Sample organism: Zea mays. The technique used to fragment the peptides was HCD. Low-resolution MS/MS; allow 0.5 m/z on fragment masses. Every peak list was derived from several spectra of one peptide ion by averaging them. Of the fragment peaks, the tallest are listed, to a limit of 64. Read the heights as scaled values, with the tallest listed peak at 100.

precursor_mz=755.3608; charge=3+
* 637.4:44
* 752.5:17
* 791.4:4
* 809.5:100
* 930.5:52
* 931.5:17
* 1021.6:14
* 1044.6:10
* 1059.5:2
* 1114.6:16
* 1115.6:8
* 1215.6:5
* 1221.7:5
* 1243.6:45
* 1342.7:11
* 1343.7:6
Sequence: VDREDDAELAEVLGDGYLER
Conf.: fairly high, 90%
Other candidates: none close
Mods: none
Calculated monoisotopic mass: 2263.0604 Da
Explained intensity: 97%
Cleavages seen: 8 of 19
Fragment matches: 637.4 -> y5; 752.5 -> y6; 791.4 -> y7-H2O; 809.5 -> y7; 930.5 -> b8; 931.5 -> b8 isotope; 1021.6 -> y9; 1114.6 -> b10; 1115.6 -> b10 isotope; 1215.6 -> a11; 1221.7 -> y11; 1243.6 -> b11; 1342.7 -> b12; 1343.7 -> b12 isotope